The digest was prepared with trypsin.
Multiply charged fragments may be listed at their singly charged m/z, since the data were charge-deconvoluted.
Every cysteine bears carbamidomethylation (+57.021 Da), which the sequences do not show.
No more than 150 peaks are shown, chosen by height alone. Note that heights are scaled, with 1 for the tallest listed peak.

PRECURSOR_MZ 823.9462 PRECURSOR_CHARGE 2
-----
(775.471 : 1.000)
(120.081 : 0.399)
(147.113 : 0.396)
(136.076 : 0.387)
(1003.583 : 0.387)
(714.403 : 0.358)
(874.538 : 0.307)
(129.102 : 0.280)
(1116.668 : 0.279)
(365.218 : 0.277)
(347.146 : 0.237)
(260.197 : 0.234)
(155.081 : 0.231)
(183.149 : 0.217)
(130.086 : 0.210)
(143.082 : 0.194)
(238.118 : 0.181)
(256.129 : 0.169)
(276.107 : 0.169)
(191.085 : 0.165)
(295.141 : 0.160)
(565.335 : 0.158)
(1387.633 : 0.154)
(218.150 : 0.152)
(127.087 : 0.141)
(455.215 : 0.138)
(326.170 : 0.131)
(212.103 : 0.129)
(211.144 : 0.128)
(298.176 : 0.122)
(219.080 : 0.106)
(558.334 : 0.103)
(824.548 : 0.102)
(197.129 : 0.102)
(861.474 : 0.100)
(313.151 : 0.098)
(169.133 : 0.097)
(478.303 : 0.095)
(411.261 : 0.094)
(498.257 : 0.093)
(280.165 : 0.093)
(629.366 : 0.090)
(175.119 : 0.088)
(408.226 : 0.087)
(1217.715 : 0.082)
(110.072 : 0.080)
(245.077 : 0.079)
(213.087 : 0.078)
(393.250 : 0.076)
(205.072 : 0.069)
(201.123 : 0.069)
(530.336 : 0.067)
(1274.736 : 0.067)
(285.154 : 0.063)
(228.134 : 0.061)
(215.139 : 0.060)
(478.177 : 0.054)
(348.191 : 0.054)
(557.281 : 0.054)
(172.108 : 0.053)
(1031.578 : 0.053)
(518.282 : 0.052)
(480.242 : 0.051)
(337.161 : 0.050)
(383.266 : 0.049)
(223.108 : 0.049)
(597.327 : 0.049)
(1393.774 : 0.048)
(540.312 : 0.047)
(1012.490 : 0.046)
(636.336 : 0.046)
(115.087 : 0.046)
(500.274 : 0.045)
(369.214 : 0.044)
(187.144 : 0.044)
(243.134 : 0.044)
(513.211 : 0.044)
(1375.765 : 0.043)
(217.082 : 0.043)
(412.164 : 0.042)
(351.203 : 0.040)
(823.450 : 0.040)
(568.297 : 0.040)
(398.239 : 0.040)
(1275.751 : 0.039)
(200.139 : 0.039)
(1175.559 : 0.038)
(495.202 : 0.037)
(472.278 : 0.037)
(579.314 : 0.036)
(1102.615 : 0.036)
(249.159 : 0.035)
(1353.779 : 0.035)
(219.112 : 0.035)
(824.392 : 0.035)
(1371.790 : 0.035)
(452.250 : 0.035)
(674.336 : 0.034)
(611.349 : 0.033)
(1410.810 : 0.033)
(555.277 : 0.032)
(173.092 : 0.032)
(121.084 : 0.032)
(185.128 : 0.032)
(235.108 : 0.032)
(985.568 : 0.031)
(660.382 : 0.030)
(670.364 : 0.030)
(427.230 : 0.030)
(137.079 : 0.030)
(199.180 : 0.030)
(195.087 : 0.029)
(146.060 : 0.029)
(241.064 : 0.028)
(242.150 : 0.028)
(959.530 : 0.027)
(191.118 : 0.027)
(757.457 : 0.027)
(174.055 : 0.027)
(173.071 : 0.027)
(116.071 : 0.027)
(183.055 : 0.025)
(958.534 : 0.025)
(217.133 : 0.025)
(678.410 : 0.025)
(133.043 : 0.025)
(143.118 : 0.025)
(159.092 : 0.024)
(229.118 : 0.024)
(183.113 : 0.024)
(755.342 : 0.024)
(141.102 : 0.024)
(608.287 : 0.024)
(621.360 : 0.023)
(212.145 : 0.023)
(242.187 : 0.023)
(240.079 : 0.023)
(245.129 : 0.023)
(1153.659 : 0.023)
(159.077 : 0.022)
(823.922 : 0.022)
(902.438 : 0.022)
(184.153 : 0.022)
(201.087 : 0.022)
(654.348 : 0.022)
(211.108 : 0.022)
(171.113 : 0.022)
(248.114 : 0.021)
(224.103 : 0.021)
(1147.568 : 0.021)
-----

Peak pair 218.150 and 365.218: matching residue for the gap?
Taking the difference yields 147.068, in agreement with phenylalanine (F), residue mass 147.068.

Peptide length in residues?
16 residues long.

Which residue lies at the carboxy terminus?
Lysine (K)

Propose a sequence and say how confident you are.
SMGPGTLEVPLSLFAK 0.99

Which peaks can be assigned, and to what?
y1 147.113
y2 218.150
y3 365.218
y4 478.303
y5 565.335
y7 775.471
y8 874.538
y9 1003.583
y10 1116.668
y11 1217.715
y12 1274.736
y13 1371.790
b2 219.080
y1-H2O 129.102
y1-NH3 130.086
y2-H2O 200.139
y2-NH3 201.123
y3-NH3 348.191
y7-H2O 757.457
y9-H2O 985.568
y13-H2O 1353.779
y14-H2O 1410.810
b5-H2O 412.164
b6-H2O 513.211
b8-H2O 755.342
a2 191.085
internal GPG 212.103
internal PGT-H2O 238.118
internal PGT 256.129
internal PLS-H2O 280.165
internal PLS 298.176
internal GPGT 313.151
internal EVP 326.170
internal PGTL 369.214
internal PLSL 411.261
internal PGTLE 498.257
internal PGTLEV 597.327
internal PLSLFA 629.366
imm. F 120.081
imm. F isotope 121.084

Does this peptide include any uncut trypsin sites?
It has none.

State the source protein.
Xaa-Pro dipeptidase (LOC118267840, A0A9R0DP04, Spodoptera frugiperda), residues 68 to 83 (not unique: other genes encoding it, 1).

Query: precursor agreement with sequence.
Against the calculated m/z of 823.9447, the error is +1.8 ppm.